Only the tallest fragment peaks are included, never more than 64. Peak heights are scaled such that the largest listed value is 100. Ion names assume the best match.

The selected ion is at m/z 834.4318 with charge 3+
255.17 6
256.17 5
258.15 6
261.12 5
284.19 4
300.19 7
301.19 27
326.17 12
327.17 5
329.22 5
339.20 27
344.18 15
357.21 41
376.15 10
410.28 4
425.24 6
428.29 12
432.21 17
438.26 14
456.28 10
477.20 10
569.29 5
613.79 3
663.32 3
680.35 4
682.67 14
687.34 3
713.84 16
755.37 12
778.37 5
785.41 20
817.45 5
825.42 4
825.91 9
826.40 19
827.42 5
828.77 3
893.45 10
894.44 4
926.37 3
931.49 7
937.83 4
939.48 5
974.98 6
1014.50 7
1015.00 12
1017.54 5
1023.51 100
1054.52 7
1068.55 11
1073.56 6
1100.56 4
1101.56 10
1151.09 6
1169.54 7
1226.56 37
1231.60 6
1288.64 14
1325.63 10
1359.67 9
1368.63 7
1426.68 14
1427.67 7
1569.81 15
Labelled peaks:
- y7, 817.45
- y8, 931.49
- y9, 1068.55
- y10, 1231.60
- y11, 1288.64
- y12, 1359.67
- y12^2, 680.35
- y14, 1569.81
- y14^2, 785.41
- y16^2, 893.45
- y17^2, 974.98
- y18^2, 1023.51
- y20^2, 1101.56
- y21^2, 1151.09
- b3, 300.19
- b4, 357.21
- b5, 456.28
- y15-NH3^2, 827.42
- y18-H2O^2, 1014.50
- y18-NH3^2, 1015.00
- b4-H2O, 339.20
- a4, 329.22
- a5, 428.29
- int. VVG, 256.17
- int. PY, 261.12
- int. PYD, 376.15
- int. PYDT, 477.20
- int. PYDTPI, 687.34
Match: TVVGVPYDTPIAGYHNNTVNTLR
Est. probability: 0.99
Chemical formula: C111H173N31O35
Explained intensity: 54%
Bonds covered: 13 of 22
Further peaks fit a co-eluting peptide: IETVGDDIAWMHPGK/2 at m/z 834.91, with y3 301.19, b3 344.18, y5 569.29, y6 755.37, y7 826.40, y8 939.48, y9 1054.52, y10 1169.54, y11 1226.56, y12 1325.63, b12 1368.63, y13 1426.68

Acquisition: Sample species: Myxococcus xanthus. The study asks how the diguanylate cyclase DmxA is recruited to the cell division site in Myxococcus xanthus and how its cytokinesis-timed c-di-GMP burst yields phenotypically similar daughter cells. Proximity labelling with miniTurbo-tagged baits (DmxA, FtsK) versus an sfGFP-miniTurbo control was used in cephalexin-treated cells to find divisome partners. Sample conditions: material: cells; treatment: biotin 100 µM and cephalexin 35 µg/ml; time: 4 h; medium: 1% CTT liquid medium; extract: streptavidin enrichment of biotinylated proteins, on-bead tryptic digest. Proteins were subjected to digestion with trypsin. For these measurements the instrument was Orbitrap Exploris 480 and fragmentation was done by HCD.